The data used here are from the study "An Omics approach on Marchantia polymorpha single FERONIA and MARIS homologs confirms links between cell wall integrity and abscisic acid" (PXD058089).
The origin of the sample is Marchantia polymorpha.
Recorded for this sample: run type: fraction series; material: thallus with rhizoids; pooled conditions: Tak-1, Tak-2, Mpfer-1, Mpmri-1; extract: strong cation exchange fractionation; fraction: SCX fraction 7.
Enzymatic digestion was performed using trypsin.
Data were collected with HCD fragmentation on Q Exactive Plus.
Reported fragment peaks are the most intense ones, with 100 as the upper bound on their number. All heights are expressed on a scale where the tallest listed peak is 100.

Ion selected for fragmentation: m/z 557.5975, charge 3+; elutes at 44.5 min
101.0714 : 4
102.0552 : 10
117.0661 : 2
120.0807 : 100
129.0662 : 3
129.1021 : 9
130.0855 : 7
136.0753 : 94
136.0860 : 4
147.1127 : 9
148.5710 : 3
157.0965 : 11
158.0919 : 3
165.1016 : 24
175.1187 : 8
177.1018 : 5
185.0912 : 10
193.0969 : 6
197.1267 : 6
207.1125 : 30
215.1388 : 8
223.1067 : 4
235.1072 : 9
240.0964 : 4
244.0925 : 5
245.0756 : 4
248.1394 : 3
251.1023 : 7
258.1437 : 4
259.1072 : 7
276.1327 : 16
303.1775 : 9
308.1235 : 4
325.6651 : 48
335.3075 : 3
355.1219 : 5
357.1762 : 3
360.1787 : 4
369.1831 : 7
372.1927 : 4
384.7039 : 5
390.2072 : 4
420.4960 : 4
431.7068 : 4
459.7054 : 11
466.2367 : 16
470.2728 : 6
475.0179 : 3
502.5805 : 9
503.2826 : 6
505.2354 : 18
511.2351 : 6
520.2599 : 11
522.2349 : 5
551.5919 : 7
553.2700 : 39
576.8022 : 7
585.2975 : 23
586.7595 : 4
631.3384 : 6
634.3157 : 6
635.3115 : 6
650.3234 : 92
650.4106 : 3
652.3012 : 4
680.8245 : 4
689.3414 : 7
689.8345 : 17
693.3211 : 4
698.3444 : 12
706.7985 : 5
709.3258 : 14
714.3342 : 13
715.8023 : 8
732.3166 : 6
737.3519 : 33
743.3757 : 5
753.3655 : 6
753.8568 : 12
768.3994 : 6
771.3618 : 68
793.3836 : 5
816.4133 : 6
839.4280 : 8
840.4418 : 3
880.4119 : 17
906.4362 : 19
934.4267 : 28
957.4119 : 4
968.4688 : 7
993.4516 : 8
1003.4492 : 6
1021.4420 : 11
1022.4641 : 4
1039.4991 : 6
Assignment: DRVVDEGYSPSYGAR - 0.99
Mods: none
Molecular formula: C71H107N21O26
Calculated mass: 1669.7696 Da
Share of listed intensity explained: 50%
Bonds covered: 10 of 14
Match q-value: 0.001
Precursor neutral mass: 1669.771 Da
Explained peaks: int(GA-CO) (101.07), immonium E (102.06), int(GA) (129.07), immonium Y (136.08), int(SP-CO) (157.10), y1-NH3 (158.09), y1 (175.12), b3-H2O++ (177.10), int(SP) (185.09), int(YS-CO) (223.11), int(DE) (245.08), int(YS) (251.10), y3 (303.18), int(GYS) (308.12), y6++ (325.67), y7-H2O++ (360.18), y7++ (369.18), y4 (466.24), b4 (470.27), b9++ (511.24), precursor-H2O+++ (551.59), y5 (553.27), b5 (585.30), y6 (650.32), b6 (714.33), y7 (737.35), b7 (771.36), b8 (934.43), b9-H2O (1003.45), b9 (1021.44)